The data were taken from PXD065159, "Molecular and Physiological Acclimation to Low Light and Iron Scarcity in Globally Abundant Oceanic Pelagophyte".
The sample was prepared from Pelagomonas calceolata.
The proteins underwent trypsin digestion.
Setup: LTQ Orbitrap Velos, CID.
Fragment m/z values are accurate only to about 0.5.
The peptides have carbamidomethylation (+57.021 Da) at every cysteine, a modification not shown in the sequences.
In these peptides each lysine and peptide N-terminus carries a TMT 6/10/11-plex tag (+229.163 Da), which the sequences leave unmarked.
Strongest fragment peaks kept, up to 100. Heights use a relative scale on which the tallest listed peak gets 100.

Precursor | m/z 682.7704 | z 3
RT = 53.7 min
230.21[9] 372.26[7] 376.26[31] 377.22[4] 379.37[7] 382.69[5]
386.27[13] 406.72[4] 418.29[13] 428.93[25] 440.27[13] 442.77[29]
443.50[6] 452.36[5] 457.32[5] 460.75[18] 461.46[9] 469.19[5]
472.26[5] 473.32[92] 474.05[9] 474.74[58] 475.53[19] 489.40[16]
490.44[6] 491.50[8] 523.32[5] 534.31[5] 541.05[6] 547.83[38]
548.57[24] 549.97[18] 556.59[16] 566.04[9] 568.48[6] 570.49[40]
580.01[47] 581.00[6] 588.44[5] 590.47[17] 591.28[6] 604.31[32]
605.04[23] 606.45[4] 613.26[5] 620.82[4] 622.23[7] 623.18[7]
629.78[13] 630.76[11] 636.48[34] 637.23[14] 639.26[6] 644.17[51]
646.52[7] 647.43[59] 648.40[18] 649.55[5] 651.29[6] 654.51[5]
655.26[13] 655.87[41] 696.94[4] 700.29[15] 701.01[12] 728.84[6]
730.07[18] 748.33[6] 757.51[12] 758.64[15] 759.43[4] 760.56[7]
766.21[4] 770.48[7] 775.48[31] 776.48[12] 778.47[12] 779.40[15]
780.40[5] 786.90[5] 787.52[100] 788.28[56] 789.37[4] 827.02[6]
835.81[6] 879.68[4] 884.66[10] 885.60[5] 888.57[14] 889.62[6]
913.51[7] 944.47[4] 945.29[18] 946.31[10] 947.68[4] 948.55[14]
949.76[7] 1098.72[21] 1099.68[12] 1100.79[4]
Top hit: KM[Oxidation]TIPLIQGTIK
Confidence in the match: 0.99
PTMs: oxidation on M2
Formula: C85[13C]12H171N18[15N]3O23S
Bond coverage: 8 of 11
Observed mass: 2045.289 Da
Annotation: 376.26 is y1, 377.22 is y1 M+1, 418.29 is b3²⁺, 474.74 is b4²⁺, 489.40 is y2, 490.44 is y2 M+1, 549.97 is y8²⁺, 580.01 is b6²⁺, 590.47 is y3, 591.28 is y3 M+1, 606.45 is y9²⁺, 636.48 is b7²⁺, 647.43 is y4, 648.40 is y4 M+1, 700.29 is b8²⁺, 757.51 is y5-H2O, 775.48 is y5, 776.48 is y5 M+1, 779.40 is b10²⁺, 888.57 is y6, 889.62 is y6 M+1, 948.55 is b4, 1098.72 is y8, 1099.68 is y8 M+1